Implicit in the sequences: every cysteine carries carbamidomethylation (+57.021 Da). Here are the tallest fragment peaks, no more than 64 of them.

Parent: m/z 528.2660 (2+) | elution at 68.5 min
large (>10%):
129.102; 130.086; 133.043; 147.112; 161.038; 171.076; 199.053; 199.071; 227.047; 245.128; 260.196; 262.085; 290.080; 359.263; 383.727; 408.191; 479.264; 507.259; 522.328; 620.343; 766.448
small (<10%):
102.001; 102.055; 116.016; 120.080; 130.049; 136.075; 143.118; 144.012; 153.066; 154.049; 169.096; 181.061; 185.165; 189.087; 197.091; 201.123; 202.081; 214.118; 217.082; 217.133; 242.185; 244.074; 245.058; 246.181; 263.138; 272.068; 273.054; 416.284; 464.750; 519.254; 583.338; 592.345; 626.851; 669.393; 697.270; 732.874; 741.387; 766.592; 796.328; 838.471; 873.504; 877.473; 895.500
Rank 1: CEPFYVIK
Match confidence: almost certain
Other contenders: nothing close
Mods: only the fixed ones | Calculated mass: 1054.5158 Da | Mass error: +1.6 ppm | Order not fixed by the main ion series: C1-E2
Peak labels:
ion	m/z
E immonium	102.055
F immonium	120.080
y(1)-H2O	129.102
y(1)-NH3	130.086
a(1)	133.043
Y immonium	136.075
y(1)	147.112
int. PF-CO	217.133
y(2)-H2O	242.185
int. PF	245.128
y(2)	260.196
a(2)	262.085
int. YV	263.138
b(2)-H2O	272.068
b(2)	290.080
y(3)	359.263
y(6)^2	383.727
int. PFY	408.191
int. PFYV	507.259
precursor-H2O^2	519.254
y(4)	522.328
int. PFYVI	620.343
y(5)	669.393
b(5)	697.270
y(6)	766.448
b(6)	796.328
y(7)-H2O	877.473

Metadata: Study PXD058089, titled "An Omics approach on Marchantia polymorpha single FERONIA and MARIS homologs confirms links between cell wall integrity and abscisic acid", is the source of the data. The material is from Marchantia polymorpha. Sample details: run type: fraction series; material: thallus with rhizoids; pooled conditions: Tak-1, Tak-2, Mpfer-1, Mpmri-1; extract: strong cation exchange fractionation; fraction: SCX fraction 6. Proteolytic enzyme: trypsin. Spectra from Q Exactive Plus, fragmentation method HCD.